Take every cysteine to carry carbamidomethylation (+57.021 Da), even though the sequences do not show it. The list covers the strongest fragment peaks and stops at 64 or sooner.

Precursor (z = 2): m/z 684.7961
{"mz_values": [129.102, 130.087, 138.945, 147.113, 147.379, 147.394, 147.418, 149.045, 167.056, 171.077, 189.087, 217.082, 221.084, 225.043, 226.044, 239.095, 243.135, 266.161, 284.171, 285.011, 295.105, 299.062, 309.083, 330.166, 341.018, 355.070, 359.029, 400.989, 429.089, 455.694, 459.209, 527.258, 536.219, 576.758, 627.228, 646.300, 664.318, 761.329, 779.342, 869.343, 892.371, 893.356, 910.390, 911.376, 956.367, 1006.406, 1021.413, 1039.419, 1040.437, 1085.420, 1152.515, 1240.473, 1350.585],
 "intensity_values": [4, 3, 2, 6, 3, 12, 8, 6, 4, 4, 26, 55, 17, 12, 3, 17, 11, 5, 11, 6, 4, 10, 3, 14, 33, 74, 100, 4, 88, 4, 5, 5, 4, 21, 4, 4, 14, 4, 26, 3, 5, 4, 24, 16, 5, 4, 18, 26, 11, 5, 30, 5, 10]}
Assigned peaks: 129.10 (y1-H2O); 130.09 (y1-NH3); 147.11 (y1); 189.09 (a2); 217.08 (b2); 266.16 (y2-H2O); 284.17 (y2); 330.17 (b3); 455.69 (y7(2+)); 459.21 (b4); 527.26 (y4); 576.76 (y9(2+)); 646.30 (y5-H2O); 664.32 (y5); 761.33 (y6-H2O); 779.34 (y6); 892.37 (y7-H2O); 893.36 (y7-NH3); 910.39 (y7); 956.37 (b8); 1021.41 (y8-H2O); 1039.42 (y8); 1085.42 (b9); 1152.52 (y9)
Match: SELEMDHNEHK (high)
Modifications: none
Chemical formula: C55H85N17O22S
Theoretical neutral mass: 1367.5776 Da
Mass error: +0.1 ppm
Intensity explained: 40%
Bonds covered: 9 of 10
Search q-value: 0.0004
Stretches of unproven order: S1-E2

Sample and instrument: The study's record names Spodoptera frugiperda and Trichoplusia ni. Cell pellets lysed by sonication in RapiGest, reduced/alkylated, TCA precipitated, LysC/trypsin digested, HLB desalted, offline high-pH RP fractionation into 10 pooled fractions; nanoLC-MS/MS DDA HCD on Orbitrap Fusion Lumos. Digestion: trypsin. Charge deconvolution was applied to those fragments whose charge was readable.